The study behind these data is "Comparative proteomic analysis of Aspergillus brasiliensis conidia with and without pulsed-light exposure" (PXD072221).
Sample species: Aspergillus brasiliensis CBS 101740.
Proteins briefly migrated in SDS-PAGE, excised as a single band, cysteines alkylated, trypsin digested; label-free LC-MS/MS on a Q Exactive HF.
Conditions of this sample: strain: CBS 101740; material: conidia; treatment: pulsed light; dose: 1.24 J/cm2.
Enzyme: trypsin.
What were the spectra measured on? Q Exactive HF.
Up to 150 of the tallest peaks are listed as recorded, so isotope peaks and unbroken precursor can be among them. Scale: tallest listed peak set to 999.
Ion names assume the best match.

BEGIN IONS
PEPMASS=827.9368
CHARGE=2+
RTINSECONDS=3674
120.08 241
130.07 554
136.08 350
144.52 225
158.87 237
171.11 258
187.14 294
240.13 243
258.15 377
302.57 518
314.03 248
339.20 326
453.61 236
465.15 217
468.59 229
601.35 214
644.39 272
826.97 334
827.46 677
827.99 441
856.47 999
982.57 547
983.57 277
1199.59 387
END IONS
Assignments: 856.47 -> y8, 1199.59 -> y11, 258.15 -> b3, 339.20 -> b4-18, 644.39 -> y6, 171.11 -> b2, 240.13 -> b3-18
Sequence: VASVVNNDPDVGDLLK
Confidence in the match: 90%
Modified residues: none; Molecular formula: C71H119N19O26; From protein: Alpha-1,4 glucan phosphorylase (ASPBRDRAFT_671154, A0A1L9UPZ3); Protein positions: 676-691; Taxon: Aspergillus brasiliensis; Measured neutral mass: 1653.859 Da; Order taken from the database: V1-A2, N6-D8, P9-D10, V11-K16